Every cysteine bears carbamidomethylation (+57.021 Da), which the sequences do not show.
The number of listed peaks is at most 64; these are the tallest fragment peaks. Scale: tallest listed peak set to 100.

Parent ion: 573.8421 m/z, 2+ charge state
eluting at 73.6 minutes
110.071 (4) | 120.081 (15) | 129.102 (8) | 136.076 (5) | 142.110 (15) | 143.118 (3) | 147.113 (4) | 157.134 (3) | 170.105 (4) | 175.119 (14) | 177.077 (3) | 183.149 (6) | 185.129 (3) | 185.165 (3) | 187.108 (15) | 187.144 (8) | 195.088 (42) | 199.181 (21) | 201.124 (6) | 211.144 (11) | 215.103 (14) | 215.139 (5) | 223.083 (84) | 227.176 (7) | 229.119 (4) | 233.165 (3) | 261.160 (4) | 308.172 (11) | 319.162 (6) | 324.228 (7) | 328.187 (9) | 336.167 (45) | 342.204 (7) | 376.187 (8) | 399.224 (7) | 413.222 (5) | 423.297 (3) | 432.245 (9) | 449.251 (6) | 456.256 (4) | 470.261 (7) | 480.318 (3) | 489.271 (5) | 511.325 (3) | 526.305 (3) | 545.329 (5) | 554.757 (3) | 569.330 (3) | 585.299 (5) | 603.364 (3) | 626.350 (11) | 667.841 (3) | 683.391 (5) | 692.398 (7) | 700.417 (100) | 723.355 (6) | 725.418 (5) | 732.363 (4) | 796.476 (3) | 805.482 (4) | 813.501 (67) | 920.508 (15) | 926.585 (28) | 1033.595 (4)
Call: LLDIFILGDK [90%]
Modified residues: none
Theoretical neutral mass: 1145.6696 Da
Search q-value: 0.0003
Order not shown by the fragments: G8-D9
Labelled peaks:
| m/z | ion |
|---|---|
| 120.081 | imm(F) |
| 129.102 | y1-H2O |
| 147.113 | y1 |
| 199.181 | a2 |
| 227.176 | b2 |
| 319.162 | y3 |
| 342.204 | b3 |
| 432.245 | y4 |
| 545.329 | y5 |
| 692.398 | y6 |
| 805.482 | y7 |
| 920.508 | y8 |
| 1033.595 | y9 |

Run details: For digestion, trypsin was used. Precursors were fragmented using HCD; instrument: Orbitrap Exploris 480.